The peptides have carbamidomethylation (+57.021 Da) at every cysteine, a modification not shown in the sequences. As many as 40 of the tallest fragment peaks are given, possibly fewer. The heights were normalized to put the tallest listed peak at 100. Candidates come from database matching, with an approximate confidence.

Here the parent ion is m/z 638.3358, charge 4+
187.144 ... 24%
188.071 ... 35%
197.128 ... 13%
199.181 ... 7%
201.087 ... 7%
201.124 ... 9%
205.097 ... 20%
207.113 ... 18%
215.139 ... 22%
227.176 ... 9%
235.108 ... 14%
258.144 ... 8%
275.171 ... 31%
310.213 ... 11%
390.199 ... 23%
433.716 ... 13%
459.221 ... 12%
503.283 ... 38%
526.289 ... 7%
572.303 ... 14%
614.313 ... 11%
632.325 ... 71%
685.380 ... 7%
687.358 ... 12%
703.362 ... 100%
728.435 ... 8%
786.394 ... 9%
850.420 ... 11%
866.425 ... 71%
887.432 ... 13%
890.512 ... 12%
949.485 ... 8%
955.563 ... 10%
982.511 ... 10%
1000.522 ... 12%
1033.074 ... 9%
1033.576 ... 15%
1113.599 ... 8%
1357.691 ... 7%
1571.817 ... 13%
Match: LTLSELDDIIKN[+0.9840]ASGIYAEIDGAK
Confidence in the match: 85%
Next best: LTLSELDDIIKNASGIYAEIDGAK selected as M+1, 5%
Modifications: deamidation on N12; Elemental formula: C112H184N26O41; Error: +1.1 ppm; Explained intensity: 75%; Protein's organism: Homo sapiens; Measured neutral mass: 2549.314 Da; Residues the ladder does not order: L1-T2, L3-D8, K11-G15, G22-K24
Assigned peaks (best match):
y7: 703.362
y6: 632.325
y8: 866.425
y5: 503.283
y3: 275.171
a2: 187.144
y4: 390.199
b2: 215.139
internal YA-CO: 207.113
internal YA: 235.108
y8++: 433.716
b2-H2O: 197.128
b15: 1571.817
b8: 887.432
b9: 1000.522
y6-H2O: 614.313
b3-H2O: 310.213
b9-H2O: 982.511
internal II: 227.176
y2-NH3: 201.124
b10: 1113.599
y3-NH3: 258.144
internal AE: 201.087
internal II-CO: 199.181
b5-H2O: 526.289

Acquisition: Species sampled: Homo sapiens. The sample: material: lung tissue; clinical group: adjacent non-malignant lung tissue; method: nanoLC-MS/MS, Q Exactive Plus, data-dependent, label-free. Protein digestion was performed with trypsin. Fragmentation technique: HCD.